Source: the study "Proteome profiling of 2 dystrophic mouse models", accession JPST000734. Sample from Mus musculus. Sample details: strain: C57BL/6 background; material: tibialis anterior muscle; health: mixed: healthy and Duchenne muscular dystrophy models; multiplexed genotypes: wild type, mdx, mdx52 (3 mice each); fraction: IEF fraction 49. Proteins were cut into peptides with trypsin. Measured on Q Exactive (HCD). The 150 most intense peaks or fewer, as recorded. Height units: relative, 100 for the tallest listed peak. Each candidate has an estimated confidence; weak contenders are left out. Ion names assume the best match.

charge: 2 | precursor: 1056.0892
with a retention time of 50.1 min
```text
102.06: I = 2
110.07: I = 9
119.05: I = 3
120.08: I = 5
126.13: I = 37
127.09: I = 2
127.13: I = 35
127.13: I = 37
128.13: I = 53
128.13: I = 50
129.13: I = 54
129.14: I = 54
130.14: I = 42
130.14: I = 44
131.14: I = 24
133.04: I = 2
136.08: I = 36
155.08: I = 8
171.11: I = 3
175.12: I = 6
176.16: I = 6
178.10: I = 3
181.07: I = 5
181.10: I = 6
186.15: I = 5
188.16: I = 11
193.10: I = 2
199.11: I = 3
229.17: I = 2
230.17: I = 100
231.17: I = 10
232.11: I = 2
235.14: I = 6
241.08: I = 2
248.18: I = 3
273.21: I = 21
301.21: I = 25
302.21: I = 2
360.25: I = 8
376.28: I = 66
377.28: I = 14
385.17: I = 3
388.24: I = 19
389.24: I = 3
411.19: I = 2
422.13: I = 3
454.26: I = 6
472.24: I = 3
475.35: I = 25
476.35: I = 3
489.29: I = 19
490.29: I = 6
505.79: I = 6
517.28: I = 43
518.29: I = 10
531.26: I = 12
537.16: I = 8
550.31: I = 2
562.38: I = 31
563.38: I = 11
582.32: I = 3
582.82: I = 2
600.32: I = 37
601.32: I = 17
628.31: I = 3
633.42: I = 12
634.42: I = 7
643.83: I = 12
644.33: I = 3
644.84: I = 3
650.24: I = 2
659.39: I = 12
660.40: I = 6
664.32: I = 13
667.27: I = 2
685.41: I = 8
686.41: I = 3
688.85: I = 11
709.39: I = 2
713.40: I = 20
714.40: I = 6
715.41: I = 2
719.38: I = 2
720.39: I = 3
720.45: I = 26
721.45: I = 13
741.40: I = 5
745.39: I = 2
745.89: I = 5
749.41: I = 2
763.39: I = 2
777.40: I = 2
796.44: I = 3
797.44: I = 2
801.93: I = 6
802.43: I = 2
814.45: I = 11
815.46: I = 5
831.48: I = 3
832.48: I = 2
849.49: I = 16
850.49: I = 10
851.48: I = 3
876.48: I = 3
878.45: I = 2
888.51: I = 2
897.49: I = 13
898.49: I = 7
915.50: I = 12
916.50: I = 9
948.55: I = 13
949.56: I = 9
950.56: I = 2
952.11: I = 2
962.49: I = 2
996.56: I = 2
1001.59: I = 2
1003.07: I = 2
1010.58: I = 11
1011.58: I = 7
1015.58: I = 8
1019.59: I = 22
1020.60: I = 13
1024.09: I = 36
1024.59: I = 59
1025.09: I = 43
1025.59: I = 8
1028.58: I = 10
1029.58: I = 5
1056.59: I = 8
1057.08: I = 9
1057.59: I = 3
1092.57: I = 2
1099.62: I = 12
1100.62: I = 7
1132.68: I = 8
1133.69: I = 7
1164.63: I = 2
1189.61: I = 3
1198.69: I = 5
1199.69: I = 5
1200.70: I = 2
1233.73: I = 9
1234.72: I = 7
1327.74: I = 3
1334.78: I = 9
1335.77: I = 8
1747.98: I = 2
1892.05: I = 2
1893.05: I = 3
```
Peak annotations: y1 at 376.28; y2 at 475.35; y3 at 562.38; y4 at 633.42; y5 at 720.45; y6 at 849.49; y7 at 948.55; y8 at 1019.59; y9 at 1132.68; y10 at 1233.73; y11 at 1334.78; b1 at 301.21; b2 at 388.24; b3 at 517.28; b4 at 664.32; b5 at 777.40; b6 at 878.45; y6-H2O at 831.48; y8-H2O at 1001.59; b4-CH4SO at 600.32; b5-CH4SO at 713.40; b6-CH4SO at 814.45; b7-CH4SO at 915.50; b8-CH4SO at 1028.58; b9-CH4SO at 1099.62; b10-CH4SO at 1198.69; b11-CH4SO at 1327.74; a1 at 273.21; a2 at 360.25; a3 at 489.29; a5 at 749.41; p-CH4SO^2+ at 1024.09; imm. E at 102.06; whole tag at 230.17; tag reporter at 126.13; tag reporter at 127.13; tag reporter at 127.13; tag reporter at 128.13; tag reporter at 128.13; tag reporter at 129.13; tag reporter at 129.14; tag reporter at 130.14; tag reporter at 130.14; tag reporter at 131.14; whole tag isotope at 231.17; b1 isotope at 302.21; y1 isotope at 377.28; b2 isotope at 389.24; y2 isotope at 476.35; a3 isotope at 490.29; b3 isotope at 518.29; y3 isotope at 563.38; b4-CH4SO isotope at 601.32; y4 isotope at 634.42; b5-CH4SO isotope at 714.40; b5-CH4SO 2nd isotope at 715.41; y5 isotope at 721.45; b6-CH4SO isotope at 815.46; y6-H2O isotope at 832.48; y6 isotope at 850.49; b7-CH4SO isotope at 916.50; y7 isotope at 949.56; y7 2nd isotope at 950.56; y8 isotope at 1020.60; p-CH4SO^2+ isotope at 1024.59; p-CH4SO^2+ 2nd isotope at 1025.09; p-CH4SO^2+ 3rd isotope at 1025.59; b8-CH4SO isotope at 1029.58; b9-CH4SO isotope at 1100.62; y9 isotope at 1133.69; b10-CH4SO isotope at 1199.69; b10-CH4SO 2nd isotope at 1200.70; y10 isotope at 1234.72; y11 isotope at 1335.77
Interpretation: [TMT6plex]-ASEM[Oxidation]ITTLAVESASVK[TMT6plex] (0.99)
PTMs: a TMT 6/10/11-plex tag on the N-terminus, oxidation on M4 and a TMT 6/10/11-plex tag on K16
Formula: C85[13C]8H161N19[15N]2O31S
Calculated monoisotopic mass: 2110.1597 Da
Share of listed intensity explained: 79%
Bond coverage: 15 of 15
Organism: Mus musculus
Neutral mass: 2110.164 Da
Order not shown by the fragments: none